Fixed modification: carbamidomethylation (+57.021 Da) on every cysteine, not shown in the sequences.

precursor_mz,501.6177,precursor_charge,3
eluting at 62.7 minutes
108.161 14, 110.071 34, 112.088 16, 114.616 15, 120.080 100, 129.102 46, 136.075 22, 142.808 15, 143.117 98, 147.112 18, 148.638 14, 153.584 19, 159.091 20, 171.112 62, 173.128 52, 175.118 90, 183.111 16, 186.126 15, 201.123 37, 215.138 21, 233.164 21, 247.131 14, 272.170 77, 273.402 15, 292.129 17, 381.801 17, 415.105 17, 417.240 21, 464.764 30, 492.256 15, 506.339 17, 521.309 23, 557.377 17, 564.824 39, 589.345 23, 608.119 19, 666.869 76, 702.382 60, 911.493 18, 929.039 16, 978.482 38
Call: VAGFSLGQADILRR
Estimated probability: 99%
Elemental formula: C66H111N21O19
Theoretical neutral mass: 1501.8365 Da
Error: -3.5 ppm
Intensity explained: 56%
Protein's organism: Nitrospira moscoviensis
Residues whose order the peaks leave open: G3-F4, G7-R13
Assignments: imm. F at 120.08, a2 at 143.12, y1 at 175.12, y12++ at 666.87, b2 at 171.11, y13++ at 702.38, SL-CO internal at 173.13, y10++ at 564.82, SL internal at 201.12, y8++ at 464.76, y9++ at 521.31, y8-NH3 at 911.49, GFS internal at 292.13, SL-H2O internal at 183.11, imm. R-NH3 at 112.09

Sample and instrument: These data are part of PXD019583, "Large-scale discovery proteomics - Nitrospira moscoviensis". The specimen is from Nitrospira moscoviensis. The sample: run type: fraction series; strain: M-1; genome: NZ_CP011801.1; material: cells; medium: NOB mineral salts medium with nitrite; setting: membrane bioreactor, steady state; extract: soluble protein fraction, high pH reversed-phase fractionated; fraction: high pH fraction 8. Cleaved with trypsin. The mass spectrometer used for acquisition was Q Exactive.